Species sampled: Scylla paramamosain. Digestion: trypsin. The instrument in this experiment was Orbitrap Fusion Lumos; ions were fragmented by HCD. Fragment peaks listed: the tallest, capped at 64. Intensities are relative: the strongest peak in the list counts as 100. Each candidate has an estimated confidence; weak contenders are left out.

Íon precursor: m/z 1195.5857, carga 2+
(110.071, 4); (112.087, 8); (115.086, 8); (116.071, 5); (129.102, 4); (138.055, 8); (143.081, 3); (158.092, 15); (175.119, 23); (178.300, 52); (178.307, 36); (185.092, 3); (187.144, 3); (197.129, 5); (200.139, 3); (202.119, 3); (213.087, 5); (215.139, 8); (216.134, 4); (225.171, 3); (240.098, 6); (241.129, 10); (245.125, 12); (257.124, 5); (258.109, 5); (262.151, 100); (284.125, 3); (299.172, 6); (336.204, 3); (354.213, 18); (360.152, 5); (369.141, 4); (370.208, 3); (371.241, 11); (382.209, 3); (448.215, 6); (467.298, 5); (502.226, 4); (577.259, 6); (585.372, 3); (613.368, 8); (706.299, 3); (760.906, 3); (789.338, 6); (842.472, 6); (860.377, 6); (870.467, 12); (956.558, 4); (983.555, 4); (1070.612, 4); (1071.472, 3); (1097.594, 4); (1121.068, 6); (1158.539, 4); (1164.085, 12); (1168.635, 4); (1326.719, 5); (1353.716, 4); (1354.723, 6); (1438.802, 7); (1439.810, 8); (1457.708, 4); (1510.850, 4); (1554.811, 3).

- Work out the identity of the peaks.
  262.151 y2 | 175.119 y1 | 354.213 b3-NH3 | 158.092 y1-NH3 | 245.125 y2-NH3 | 870.467 b7 | 371.241 b3 | 613.368 b5 | 112.087 immonium R-NH3 | 115.086 int. AA-CO | 215.139 b2 | 299.172 int. LNA | 789.338 y7-CH4SO | 577.259 y5 | 448.215 y4 | 842.472 a7 | 1354.723 b12 iso1 | 240.098 int. EQ-H2O | 860.377 y8-CH4SO | 257.124 int. NAA | 467.298 b4-NH3 | 258.109 int. EQ | 360.152 y3-NH3 | 197.129 b2-H2O | 1353.716 b12 | 983.555 b8 | 1168.635 b10 | 1158.539 y11-CH4SO | 1097.594 b9 | 706.299 y6 | 143.081 int. AA | 187.144 a2 | 585.372 a5 | 370.208 int. LNAA | 760.906 b14-NH3 2+

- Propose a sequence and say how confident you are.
  - LTRLEQELNAANIAM(+15.99)EEADSR - confident, 99%

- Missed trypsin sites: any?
  1, namely after R3.